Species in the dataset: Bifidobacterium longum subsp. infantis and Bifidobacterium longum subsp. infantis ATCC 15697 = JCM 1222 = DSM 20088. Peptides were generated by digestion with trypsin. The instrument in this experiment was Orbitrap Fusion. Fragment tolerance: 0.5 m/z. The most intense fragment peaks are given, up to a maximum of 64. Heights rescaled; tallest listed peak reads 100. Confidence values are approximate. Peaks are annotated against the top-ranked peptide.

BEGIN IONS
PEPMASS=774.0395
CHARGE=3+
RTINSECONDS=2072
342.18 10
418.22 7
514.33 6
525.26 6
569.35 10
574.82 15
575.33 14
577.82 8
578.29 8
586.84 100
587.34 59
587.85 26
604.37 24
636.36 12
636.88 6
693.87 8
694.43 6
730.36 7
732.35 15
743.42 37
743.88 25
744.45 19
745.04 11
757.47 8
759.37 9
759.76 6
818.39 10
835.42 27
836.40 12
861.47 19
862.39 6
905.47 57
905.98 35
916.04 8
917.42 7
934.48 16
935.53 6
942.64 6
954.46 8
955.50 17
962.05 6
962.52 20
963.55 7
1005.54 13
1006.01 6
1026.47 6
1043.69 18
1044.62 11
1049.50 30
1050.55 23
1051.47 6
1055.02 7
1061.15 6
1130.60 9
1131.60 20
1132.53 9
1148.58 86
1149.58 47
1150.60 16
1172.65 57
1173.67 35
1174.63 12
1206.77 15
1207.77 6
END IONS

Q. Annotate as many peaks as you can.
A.
418.22,y4+
604.37,y6+
732.35,y7+
861.47,y8+
962.52,y9+
1172.65,y11+
586.84,y11++
636.36,y12++
693.87,y13++
743.42,y14++
835.42,b7+
934.48,b8+
1049.50,b9+
1148.58,b10+
574.82,b10++
730.36,b13++
577.82,y11-H2O++
818.39,b7-NH3+
917.42,b8-NH3+
1130.60,b10-H2O+
1131.60,b10-NH3+
862.39,y8+ isotope
935.53,b8+ isotope
963.55,y9+ isotope
1050.55,b9+ isotope
1132.53,b10-NH3+ isotope
1149.58,b10+ isotope
1173.67,y11+ isotope

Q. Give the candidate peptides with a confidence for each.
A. TNQFTGWVDVPLTEQGEAEAK (high)

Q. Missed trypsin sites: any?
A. Missed sites: 0.